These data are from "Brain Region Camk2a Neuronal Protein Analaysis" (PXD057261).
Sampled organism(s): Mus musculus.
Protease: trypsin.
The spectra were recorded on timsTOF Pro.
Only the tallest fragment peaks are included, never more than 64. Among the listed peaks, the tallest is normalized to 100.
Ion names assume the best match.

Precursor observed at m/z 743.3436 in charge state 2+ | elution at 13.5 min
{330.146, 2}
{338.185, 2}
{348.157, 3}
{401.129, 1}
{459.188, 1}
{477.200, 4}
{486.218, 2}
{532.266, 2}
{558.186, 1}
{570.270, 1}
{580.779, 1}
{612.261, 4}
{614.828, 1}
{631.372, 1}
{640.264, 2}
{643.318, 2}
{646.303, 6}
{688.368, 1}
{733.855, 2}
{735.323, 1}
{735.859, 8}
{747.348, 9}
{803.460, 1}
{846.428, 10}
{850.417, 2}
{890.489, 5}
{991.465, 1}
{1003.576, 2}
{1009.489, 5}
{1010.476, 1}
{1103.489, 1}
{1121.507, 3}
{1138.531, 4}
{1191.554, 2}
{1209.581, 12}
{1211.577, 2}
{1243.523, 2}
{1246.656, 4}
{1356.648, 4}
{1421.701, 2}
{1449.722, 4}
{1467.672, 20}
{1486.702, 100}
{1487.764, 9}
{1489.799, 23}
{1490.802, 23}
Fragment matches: {"y_2 +YR": 338.185, "y_3 +H(cam)": 532.266, "y_4 +N": 646.303, "y_5 +T": 747.348, "y_6 +V": 846.428, "y_7 +Y": 1009.489, "y_8 +E": 1138.531, "y_9 +A": 1209.581, "y_10 +F": 1356.648, "b_3 +EFA": 348.157, "b_4 +E": 477.200, "b_5 +Y": 640.264, "y_7-H2O": 991.465, "y_8-NH3": 1121.507, "y_9-H2O": 1191.554, "b_3-H2O": 330.146, "b_4-H2O": 459.188}
Potential peptides:
* EFAEYVTNH(cam)YR | 90%
Modifications: carbamidomethylation on H9
Molecular formula: C67H92N18O21
Theoretical neutral mass: 1484.6684 Da
Precursor error: +2.8 ppm
Backbone bonds with an ion: 9 of 10
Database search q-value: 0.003
Protein match: Ras/Rap GTPase-activating protein SynGAP (Syngap1, F6SEU4)
Location: 419-429
Measured neutral mass: 1484.673 Da
Stretches of unproven order: Y10-R11